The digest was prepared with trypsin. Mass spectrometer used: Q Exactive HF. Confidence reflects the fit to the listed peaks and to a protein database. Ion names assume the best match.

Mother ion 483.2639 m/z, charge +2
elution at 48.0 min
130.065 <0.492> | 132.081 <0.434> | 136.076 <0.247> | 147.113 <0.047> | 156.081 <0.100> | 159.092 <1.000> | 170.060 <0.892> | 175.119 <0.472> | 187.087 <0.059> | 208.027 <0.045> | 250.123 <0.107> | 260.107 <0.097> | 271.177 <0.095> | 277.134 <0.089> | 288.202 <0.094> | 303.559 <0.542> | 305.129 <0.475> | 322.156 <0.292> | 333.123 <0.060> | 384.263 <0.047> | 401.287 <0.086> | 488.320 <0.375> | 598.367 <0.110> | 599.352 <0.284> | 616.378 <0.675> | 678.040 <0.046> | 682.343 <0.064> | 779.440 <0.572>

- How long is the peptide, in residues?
  7 amino acid residues.

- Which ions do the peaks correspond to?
  136.076 → Y immonium
159.092 → W immonium
175.119 → y1
271.177 → y2-NH3
288.202 → y2
322.156 → a2
384.263 → y3-NH3
401.287 → y3
488.320 → y4
598.367 → y5-H2O
599.352 → y5-NH3
616.378 → y5
779.440 → y6

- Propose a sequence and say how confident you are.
  WYQSLIR [99%]

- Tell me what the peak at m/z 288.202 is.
  You are looking at y2 at m/z 288.202, which corresponds to the last 2 residues (IR), charge 1+.

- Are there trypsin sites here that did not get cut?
  Zero.